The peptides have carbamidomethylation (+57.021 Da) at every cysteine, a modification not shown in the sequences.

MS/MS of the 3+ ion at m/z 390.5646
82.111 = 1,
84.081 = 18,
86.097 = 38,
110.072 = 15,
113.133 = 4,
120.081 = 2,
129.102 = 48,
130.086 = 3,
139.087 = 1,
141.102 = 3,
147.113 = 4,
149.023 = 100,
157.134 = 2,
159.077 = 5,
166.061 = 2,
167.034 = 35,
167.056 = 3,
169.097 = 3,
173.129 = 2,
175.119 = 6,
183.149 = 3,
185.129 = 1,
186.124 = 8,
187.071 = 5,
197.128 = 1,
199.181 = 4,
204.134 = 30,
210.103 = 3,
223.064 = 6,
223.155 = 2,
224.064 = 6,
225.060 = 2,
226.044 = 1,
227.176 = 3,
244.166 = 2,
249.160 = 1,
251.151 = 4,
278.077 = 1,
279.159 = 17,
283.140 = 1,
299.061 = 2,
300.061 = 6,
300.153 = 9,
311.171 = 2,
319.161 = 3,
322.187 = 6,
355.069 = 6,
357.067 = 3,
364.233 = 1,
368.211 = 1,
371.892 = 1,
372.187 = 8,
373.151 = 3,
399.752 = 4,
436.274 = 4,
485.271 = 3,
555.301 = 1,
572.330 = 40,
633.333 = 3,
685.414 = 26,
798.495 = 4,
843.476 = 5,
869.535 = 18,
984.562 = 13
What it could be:
- GKDAILHLFR (confidence 99%)
Modified residues: none | Molecular formula: C54H88N16O13 | Theoretical neutral mass: 1168.6717 Da | Precursor mass error: +0.3 ppm | Matched intensity: 40% | Bonds covered: 8 of 9 | Protein: Glutamyl-tRNA reductase (hemA, A0A2K5AP49) | Taxon: Candidatus Nitrosocaldus | Precursor neutral mass: 1168.672 Da
Peak labels:
| m/z | ion |
|---|---|
| 572.330 | y4 |
| 86.097 | immonium L/I |
| 685.414 | y5 |
| 869.535 | y7 |
| 84.081 | immonium K-NH3 |
| 110.072 | immonium H |
| 984.562 | y8 |
| 300.153 | internal DAI |
| 372.187 | b4 |
| 186.124 | b2 |
| 175.119 | y1 |
| 322.187 | y2 |
| 798.495 | y6 |
| 399.752 | y6²⁺ |
| 169.097 | b2-NH3 |
| 485.271 | b5 |
| 120.081 | immonium F |
| 555.301 | y4-NH3 |
| 283.140 | b3-H2O |
| 368.211 | b7²⁺ |
| 364.233 | internal ILH |

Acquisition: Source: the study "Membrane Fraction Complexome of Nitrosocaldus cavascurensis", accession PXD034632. Sample organism: Candidatus Nitrosocaldus cavascurensis. Membranes isolated by ultracentrifugation, solubilized with DDM, separated on 3-12% blue-native PAGE; bands excised, reduced, alkylated, trypsin digested, StageTip desalted; nanoLC (UltiMate 3000) Q Exactive HF-X, HCD, label-free. Experimental condition: material: cell membrane fraction; medium: freshwater medium with 1 mM ammonium chloride and 1 mM pyruvate; setting: bioreactor batch culture at 68 °C, pH 7.0; extract: n-dodecyl-beta-D-maltoside solubilized membrane proteins, blue-native PAGE gel bands. The protease here was trypsin. Processing: isotope clusters collapsed and converted to charge 1; other peaks left as measured.